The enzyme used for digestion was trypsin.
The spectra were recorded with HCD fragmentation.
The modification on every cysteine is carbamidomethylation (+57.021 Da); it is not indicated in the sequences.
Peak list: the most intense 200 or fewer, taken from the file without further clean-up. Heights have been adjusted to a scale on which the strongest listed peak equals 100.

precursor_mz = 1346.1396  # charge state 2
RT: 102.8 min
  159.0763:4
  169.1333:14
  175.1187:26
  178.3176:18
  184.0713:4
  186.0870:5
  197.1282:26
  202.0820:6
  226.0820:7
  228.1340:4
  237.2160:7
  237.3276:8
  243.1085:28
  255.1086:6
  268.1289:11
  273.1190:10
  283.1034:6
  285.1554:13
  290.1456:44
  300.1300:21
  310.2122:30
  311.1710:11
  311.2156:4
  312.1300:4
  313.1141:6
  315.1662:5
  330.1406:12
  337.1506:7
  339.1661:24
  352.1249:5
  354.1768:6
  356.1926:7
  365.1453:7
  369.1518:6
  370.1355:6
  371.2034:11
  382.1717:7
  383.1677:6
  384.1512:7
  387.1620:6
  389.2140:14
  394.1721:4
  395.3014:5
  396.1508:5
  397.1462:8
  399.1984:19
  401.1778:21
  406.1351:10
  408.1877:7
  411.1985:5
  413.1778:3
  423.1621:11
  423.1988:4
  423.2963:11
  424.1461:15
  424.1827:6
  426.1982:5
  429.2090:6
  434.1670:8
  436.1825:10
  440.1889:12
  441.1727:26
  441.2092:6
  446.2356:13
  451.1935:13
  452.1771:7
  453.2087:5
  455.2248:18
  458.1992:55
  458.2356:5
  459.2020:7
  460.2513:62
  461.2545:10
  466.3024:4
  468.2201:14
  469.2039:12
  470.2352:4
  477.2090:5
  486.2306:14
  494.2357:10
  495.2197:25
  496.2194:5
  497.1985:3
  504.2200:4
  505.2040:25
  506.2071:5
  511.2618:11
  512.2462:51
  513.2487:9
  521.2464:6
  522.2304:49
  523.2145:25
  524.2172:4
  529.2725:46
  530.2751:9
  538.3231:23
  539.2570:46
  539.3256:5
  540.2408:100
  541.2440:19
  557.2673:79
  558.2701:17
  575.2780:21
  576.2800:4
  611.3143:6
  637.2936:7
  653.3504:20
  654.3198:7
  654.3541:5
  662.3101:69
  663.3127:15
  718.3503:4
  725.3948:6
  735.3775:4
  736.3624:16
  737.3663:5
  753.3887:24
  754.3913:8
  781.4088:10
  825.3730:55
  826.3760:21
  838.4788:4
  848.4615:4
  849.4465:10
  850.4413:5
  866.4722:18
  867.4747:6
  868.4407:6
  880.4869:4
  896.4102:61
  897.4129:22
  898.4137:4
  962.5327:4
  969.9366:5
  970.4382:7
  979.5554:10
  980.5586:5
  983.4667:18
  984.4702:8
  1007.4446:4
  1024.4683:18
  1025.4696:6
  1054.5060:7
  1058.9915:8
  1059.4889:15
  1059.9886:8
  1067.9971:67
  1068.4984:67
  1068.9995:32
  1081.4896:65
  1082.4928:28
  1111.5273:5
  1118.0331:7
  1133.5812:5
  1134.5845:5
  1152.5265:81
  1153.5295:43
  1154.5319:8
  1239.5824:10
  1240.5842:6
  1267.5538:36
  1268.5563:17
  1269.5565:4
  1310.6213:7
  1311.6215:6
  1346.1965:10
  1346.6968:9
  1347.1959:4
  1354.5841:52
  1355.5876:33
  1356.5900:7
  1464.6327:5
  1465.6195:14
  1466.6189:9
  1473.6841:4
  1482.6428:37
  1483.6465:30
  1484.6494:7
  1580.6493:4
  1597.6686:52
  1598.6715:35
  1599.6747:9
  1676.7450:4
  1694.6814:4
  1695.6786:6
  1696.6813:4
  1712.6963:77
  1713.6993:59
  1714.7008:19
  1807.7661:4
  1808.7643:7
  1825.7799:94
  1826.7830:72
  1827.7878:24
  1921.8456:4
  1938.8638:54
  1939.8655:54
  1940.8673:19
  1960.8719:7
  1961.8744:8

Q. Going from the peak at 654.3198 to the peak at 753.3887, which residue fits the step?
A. A difference of 99.0689 is observed; it matches valine (V), residue mass 99.0684.

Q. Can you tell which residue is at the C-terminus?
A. The residue is arginine (R).

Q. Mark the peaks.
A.
- 175.12: y1 +R
- 290.15: y2 +D
- 389.21: y3 +V
- 460.25: y4 +A
- 575.28: y5 +D
- 662.31: y6 +S
- 825.37: y7 +Y
- 896.41: y8 +A
- 1024.47: y9 +Q
- 1081.49: y10 +G
- 1152.53: y11 +A
- 1267.55: y12 +D
- 1354.58: y13 +S
- 1482.64: y14 +Q
- 1597.67: y15 +D
- 1712.70: y16 +D
- 1825.78: y17 +L
- 1938.86: y18 +I
- 969.94: y18++
- 1068.00: y20++ +PV
- 159.08: b2 +AS
- 273.12: b3 +N
- 401.18: b4 +Q
- 458.20: b5 +G
- 557.27: b6 +V
- 654.32: b7 +P
- 753.39: b8 +V
- 866.47: b9 +I
- 979.56: b10 +L
- 371.20: y3-H2O
- 1007.44: y9-NH3
- 1464.63: y14-H2O
- 1465.62: y14-NH3
- 1580.65: y15-NH3
- 1694.68: y16-H2O
- 1695.68: y16-NH3
- 1807.77: y17-H2O
- 1808.76: y17-NH3
- 1921.85: y18-NH3
- 1058.99: y20-H2O++
- 1059.49: y20-NH3++
- 255.11: b3-H2O
- 383.17: b4-H2O
- 384.15: b4-NH3
- 440.19: b5-H2O
- 441.17: b5-NH3
- 539.26: b6-H2O
- 540.24: b6-NH3
- 637.29: b7-NH3
- 735.38: b8-H2O
- 736.36: b8-NH3
- 848.46: b9-H2O
- 849.45: b9-NH3
- 962.53: b10-NH3
- 529.27: a6
- 725.39: a8
- 838.48: a9
- 169.13: VP-CO internal
- 184.07: SN-H2O internal
- 186.09: QG internal
- 197.13: VP internal
- 202.08: SN internal
- 243.11: NQ internal
- 285.16: QGV internal
- 300.13: NQG internal
- 310.21: PVI internal
- 312.13: SNQ-H2O internal
- 330.14: SNQ internal
- 387.16: SNQG internal
- 399.20: NQGV internal
- 423.30: PVIL internal
- 538.32: PVILD internal
- 653.35: PVILDD internal
- 311.22: PVI internal iso1
- 459.20: b5 iso1
- 461.25: y4 iso1
- 530.28: a6 iso1
- 539.33: PVILD internal iso1
- 541.24: b6-NH3 iso1
- 558.27: b6 iso1
- 576.28: y5 iso1
- 654.35: PVILDD internal iso1
- 663.31: y6 iso1
- 737.37: b8-NH3 iso1
- 754.39: b8 iso1
- 826.38: y7 iso1
- 867.47: b9 iso1
- 897.41: y8 iso1
- 898.41: y8 iso2
- 970.44: y18++ iso1
- 980.56: b10 iso1
- 1025.47: y9 iso1
- 1059.99: y20-NH3++ iso1
- 1068.50: y20++ iso1
- 1069.00: y20++ iso2
- 1082.49: y10 iso1
- 1153.53: y11 iso1
- 1154.53: y11 iso2
- 1268.56: y12 iso1
- 1269.56: y12 iso2
- 1355.59: y13 iso1
- 1356.59: y13 iso2
- 1466.62: y14-NH3 iso1
- 1483.65: y14 iso1
- 1484.65: y14 iso2
- 1598.67: y15 iso1
- 1599.67: y15 iso2
- 1696.68: y16-NH3 iso1
- 1713.70: y16 iso1
- 1714.70: y16 iso2
- 1826.78: y17 iso1
- 1827.79: y17 iso2
- 1939.87: y18 iso1
- 1940.87: y18 iso2

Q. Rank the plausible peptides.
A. ASNQGVPVILDDQSDAGQAYSDAVDR (prob. 90%)

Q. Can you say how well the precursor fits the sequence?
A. The error is +8.4 ppm, given a calculated m/z of 1346.1283.

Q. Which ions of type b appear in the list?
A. b2, b3, b4, b5, b6, b7, b8, b9 and b10.